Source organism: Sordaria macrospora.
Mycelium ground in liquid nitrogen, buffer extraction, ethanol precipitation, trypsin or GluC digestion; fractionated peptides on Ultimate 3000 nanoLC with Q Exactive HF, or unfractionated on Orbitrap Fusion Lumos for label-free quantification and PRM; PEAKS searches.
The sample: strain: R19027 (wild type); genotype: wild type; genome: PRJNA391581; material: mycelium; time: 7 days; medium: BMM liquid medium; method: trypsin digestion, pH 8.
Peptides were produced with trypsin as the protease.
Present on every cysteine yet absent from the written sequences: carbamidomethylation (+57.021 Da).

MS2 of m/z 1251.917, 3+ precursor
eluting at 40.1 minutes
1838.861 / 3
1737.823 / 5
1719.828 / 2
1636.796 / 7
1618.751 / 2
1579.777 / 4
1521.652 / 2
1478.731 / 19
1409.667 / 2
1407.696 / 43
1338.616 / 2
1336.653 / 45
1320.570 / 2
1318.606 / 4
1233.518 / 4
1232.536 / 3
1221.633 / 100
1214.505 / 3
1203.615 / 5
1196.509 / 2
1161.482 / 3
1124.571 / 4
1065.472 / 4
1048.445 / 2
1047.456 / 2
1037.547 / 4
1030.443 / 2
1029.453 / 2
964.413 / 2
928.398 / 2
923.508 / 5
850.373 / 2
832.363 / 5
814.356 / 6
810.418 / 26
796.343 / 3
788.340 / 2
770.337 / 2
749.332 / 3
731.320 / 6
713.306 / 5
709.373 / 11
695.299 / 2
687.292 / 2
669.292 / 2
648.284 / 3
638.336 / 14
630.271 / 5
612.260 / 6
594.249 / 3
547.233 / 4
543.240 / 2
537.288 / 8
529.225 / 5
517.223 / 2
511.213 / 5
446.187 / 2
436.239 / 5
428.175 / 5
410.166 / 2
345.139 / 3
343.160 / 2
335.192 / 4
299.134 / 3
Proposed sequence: DAGTTTTTTNTNASTTSTTSTTGTAADPSNITATTTTSK
Estimated probability: 99%
Modified residues: none; Chemical formula: C147H249N43O71; Theoretical neutral mass: 3752.7196 Da; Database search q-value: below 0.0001; From protein: Uncharacterized protein (SMACR_02616, A0A8S9A4N4); Protein positions: 178-216
Labelled peaks:
1838.861 / 3 = ?
1737.823 / 5 = y18
1719.828 / 2 = y18-H2O
1636.796 / 7 = y17
1618.751 / 2 = ?
1579.777 / 4 = y16
1521.652 / 2 = b16-H2O
1478.731 / 19 = y15
1409.667 / 2 = ?
1407.696 / 43 = y14
1338.616 / 2 = ?
1336.653 / 45 = y13
1320.570 / 2 = b14-NH3
1318.606 / 4 = ?
1233.518 / 4 = b13-NH3
1232.536 / 3 = b13-H2O
1221.633 / 100 = y12
1214.505 / 3 = ?
1203.615 / 5 = y12-H2O
1196.509 / 2 = ?
1161.482 / 3 = b12-H2O
1124.571 / 4 = y11
1065.472 / 4 = b11
1048.445 / 2 = b11-NH3
1047.456 / 2 = b11-H2O
1037.547 / 4 = y10
1030.443 / 2 = ?
1029.453 / 2 = ?
964.413 / 2 = b10
928.398 / 2 = ?
923.508 / 5 = y9
850.373 / 2 = b9
832.363 / 5 = b9-H2O
814.356 / 6 = ?
810.418 / 26 = y8
796.343 / 3 = ?
788.340 / 2 = ?
770.337 / 2 = ?
749.332 / 3 = b8
731.320 / 6 = b8-H2O
713.306 / 5 = ?
709.373 / 11 = y7
695.299 / 2 = ?
687.292 / 2 = ?
669.292 / 2 = ?
648.284 / 3 = b7
638.336 / 14 = y6
630.271 / 5 = b7-H2O
612.260 / 6 = ?
594.249 / 3 = ?
547.233 / 4 = b6
543.240 / 2 = ?
537.288 / 8 = y5
529.225 / 5 = b6-H2O
517.223 / 2 = ?
511.213 / 5 = ?
446.187 / 2 = b5
436.239 / 5 = y4
428.175 / 5 = b5-H2O
410.166 / 2 = ?
345.139 / 3 = b4
343.160 / 2 = ?
335.192 / 4 = y3
299.134 / 3 = internal-PSN